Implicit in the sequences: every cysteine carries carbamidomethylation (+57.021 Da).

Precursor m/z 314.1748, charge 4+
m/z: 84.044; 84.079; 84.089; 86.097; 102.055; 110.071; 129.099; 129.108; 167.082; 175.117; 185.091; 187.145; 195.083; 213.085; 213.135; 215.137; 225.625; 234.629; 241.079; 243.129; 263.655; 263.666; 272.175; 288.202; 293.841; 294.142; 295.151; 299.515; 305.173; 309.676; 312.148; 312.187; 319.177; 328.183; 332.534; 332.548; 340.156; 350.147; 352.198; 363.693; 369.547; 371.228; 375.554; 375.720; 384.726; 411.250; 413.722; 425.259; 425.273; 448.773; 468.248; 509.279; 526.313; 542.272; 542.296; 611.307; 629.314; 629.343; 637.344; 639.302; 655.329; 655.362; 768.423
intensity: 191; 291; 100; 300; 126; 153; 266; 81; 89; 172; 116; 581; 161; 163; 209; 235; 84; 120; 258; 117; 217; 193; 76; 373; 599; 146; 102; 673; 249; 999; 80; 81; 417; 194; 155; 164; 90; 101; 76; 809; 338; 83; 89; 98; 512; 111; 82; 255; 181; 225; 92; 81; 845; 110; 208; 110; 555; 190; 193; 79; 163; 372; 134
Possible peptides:
  EEVKLETHIR [high, 99%]
Modifications: none | Mass error: -5.9 ppm | Bond coverage: 9 of 9 | Source protein: Insulin-like growth factor 2 mRNA-binding protein 1 (IGF2BP1, Q9NZI8) | Protein positions: 484-493 | Species: Homo sapiens | Order not shown by the fragments: none
Fragment annotation: 309.68 is p-H2O(4+) | 526.31 is y(4) | 299.52 is y(7)(3+) | 384.73 is y(6)(2+) | 319.18 is y(5)-H2O(2+) | 288.20 is y(2) | 655.36 is y(5) | 86.10 is imm(L/I) | 84.08 is imm(K-NH3) | 241.08 is b(2)-H2O | 425.26 is y(3) | 448.77 is y(7)(2+) | 263.66 is y(4)(2+) | 213.14 is y(3)(2+) | 328.18 is y(5)(2+) | 637.34 is y(5)-H2O | 84.04 is imm(E-H2O) | 175.12 is y(1) | 332.53 is y(8)(3+) | 110.07 is imm(H) | 768.42 is y(6) | 102.06 is a(1) | 234.63 is b(4)-H2O(2+) | 375.72 is y(6)-H2O(2+) | 468.25 is b(4)-H2O | 340.16 is b(3)-H2O | 375.55 is y(9)(3+) | 371.23 is internal KLE | 509.28 is y(4)-NH3 | 352.20 is internal THI

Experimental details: The material is from Homo sapiens. Sample details: material: induced pluripotent stem cells; strain: 32R1-P32. The proteins were cleaved with trypsin. Spectra were acquired on TripleTOF 5600.